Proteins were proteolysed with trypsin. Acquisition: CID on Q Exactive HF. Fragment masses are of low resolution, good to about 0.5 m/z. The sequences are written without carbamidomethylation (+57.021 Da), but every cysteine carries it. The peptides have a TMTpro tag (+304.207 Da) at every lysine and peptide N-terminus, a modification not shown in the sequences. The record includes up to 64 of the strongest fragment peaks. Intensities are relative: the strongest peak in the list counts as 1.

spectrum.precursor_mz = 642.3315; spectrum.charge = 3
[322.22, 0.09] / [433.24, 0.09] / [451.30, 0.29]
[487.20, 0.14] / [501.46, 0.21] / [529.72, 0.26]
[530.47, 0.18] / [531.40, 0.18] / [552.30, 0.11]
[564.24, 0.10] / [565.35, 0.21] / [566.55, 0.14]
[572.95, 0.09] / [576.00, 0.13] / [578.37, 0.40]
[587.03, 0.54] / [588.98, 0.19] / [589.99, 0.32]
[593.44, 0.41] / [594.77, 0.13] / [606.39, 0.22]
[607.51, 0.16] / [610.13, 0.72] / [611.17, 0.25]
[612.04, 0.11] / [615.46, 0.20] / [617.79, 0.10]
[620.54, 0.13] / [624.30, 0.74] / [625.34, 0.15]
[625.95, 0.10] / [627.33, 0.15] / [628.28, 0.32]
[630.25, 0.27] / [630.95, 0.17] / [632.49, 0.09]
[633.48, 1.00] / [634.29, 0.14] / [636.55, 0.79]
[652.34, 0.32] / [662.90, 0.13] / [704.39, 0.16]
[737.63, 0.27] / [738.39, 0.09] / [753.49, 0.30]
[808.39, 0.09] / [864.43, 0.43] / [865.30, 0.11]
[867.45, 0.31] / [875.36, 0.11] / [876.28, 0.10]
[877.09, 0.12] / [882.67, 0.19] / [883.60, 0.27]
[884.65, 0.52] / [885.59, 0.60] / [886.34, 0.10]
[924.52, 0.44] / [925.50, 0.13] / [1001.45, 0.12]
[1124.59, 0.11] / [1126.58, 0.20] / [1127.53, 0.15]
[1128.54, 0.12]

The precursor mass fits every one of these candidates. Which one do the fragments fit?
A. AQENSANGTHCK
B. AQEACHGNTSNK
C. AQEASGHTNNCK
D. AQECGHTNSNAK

B (AQEACHGNTSNK). Matched b and y ions by option: 5 for A, 16 for B, 5 for C and 5 for D.

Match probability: 0.99
Peak annotations: 451.30: y1, 501.46: b6++, 529.72: b7++, 565.35: y2, 587.03: b8++, 628.28: b9-H2O++, 633.48: b3, 634.29: b3 13C, 636.55: p-H2O+++, 652.34: y3, 704.39: b4, 753.49: y4, 864.43: b5, 865.30: b5 13C, 867.45: y5, 924.52: y6, 925.50: y6 13C, 1001.45: b6